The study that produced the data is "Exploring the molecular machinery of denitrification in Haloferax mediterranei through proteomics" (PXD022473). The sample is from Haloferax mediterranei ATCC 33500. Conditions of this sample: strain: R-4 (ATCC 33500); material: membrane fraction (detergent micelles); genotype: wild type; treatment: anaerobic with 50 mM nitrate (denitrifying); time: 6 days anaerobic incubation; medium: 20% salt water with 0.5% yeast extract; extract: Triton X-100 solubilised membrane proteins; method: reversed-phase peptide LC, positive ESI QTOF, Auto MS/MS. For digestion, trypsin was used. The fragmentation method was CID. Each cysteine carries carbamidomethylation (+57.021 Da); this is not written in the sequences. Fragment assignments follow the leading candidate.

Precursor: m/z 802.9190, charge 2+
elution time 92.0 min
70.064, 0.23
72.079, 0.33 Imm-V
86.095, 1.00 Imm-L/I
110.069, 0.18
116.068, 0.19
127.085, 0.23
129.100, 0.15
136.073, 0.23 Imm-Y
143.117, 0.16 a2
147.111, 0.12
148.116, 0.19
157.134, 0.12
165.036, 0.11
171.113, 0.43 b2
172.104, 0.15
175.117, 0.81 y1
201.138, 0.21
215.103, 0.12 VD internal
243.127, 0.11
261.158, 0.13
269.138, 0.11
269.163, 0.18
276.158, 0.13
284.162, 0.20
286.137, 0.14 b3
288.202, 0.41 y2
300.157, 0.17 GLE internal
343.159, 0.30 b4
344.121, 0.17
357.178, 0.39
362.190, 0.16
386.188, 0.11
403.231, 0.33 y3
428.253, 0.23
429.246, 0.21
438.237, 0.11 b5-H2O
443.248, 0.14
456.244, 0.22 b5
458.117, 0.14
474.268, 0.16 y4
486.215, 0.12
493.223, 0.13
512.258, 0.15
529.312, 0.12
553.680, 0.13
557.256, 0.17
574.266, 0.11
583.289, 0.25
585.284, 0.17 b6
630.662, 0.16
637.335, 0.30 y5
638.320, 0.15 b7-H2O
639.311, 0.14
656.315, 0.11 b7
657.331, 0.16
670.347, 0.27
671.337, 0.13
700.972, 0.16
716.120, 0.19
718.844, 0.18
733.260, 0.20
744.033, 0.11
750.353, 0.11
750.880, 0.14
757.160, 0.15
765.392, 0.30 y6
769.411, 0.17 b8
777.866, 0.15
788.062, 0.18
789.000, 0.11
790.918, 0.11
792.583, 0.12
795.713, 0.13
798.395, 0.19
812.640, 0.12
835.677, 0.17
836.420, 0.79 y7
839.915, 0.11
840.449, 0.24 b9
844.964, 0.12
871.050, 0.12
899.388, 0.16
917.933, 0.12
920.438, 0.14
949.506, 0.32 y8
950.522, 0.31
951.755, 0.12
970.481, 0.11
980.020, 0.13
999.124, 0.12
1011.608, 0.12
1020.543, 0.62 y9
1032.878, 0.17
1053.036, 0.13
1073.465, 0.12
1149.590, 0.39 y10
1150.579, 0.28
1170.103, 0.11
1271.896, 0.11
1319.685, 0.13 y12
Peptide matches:
* AVDGLEALAQYADIR (prob. 0.99)
Modified residues: none
Formula: C70H113N19O24
Error: +1.8 ppm
Backbone bonds with an ion: 13 of 14
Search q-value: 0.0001
Source protein: acetate--CoA ligase (ADP-forming) (HFX_0998, I3R3A6)
Location: 435-449
Protein's organism: Haloferax mediterranei
Order not fixed by the main ion series: A1-V2